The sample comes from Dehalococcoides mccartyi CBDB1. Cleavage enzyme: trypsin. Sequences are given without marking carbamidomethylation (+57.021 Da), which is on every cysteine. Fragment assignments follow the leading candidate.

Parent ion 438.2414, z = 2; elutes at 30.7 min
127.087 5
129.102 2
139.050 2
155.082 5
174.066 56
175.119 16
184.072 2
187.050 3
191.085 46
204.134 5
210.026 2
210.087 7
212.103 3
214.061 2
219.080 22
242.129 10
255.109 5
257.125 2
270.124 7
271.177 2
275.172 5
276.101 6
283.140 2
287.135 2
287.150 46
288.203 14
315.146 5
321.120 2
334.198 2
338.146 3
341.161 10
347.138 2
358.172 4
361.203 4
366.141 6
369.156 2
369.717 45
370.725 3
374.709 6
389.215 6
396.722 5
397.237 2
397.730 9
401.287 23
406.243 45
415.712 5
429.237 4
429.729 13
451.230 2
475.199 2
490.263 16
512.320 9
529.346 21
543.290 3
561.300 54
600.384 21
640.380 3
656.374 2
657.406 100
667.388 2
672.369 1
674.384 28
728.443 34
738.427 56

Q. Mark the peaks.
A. 175.119 y1 +R; 288.203 y2 +L; 401.287 y3 +I; 529.346 y4 +Q; 600.384 y5 +A; 657.406 y6 +G; 728.443 y7 +A; 219.080 b2 +M(ox)A; 276.101 b3 +G; 347.138 b4 +A; 475.199 b5 +Q; 271.177 y2-NH3; 512.320 y4-NH3; 640.380 y6-NH3; 155.082 b2-CH4SO; 212.103 b3-CH4SO; 283.140 b4-CH4SO; 191.085 a2; 406.243 precursor-CH4SO++; 429.237 precursor-H2O++; 429.729 precursor-NH3++; 257.125 internal-GAQ

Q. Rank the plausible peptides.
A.
#1 M(ox)AGAQILR (prob. 0.99)